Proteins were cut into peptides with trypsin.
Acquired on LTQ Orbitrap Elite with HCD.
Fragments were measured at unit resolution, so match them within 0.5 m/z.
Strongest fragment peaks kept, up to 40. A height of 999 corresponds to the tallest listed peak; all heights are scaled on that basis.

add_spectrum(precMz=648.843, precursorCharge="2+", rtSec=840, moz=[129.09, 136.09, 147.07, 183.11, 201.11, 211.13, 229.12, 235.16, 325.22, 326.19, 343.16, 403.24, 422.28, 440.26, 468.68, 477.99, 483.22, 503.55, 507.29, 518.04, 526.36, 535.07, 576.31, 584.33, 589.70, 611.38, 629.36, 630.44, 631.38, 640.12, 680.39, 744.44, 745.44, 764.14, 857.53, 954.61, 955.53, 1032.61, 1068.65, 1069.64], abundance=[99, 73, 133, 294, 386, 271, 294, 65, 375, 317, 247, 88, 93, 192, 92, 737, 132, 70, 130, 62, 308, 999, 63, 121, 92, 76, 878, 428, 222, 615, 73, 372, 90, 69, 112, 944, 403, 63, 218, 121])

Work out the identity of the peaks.
129.09 [y1-H2O], 147.07 [y1], 201.11 [a2], 211.13 [b2-H2O], 229.12 [b2], 325.22 [b3-H2O], 343.16 [b3], 403.24 [y4], 422.28 [b4-H2O], 440.26 [b4], 477.99 [y9^2], 535.07 [y10^2], 584.33 [y11^2], 611.38 [y6-H2O], 629.36 [y6], 630.44 [y6 13C], 640.12 [parent-H2O^2], 744.44 [y7], 745.44 [y7 13C], 857.53 [y8], 954.61 [y9], 955.53 [y9 13C], 1068.65 [y10], 1069.64 [y10 13C]

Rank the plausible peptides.
EVNPIDPEGAKK
P(correct): 0.99

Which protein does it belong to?
4-hydroxy-3-methylbut-2-enyl diphosphate reductase (ispH, B8I2T6, Ruminiclostridium cellulolyticum), residues 631 to 642.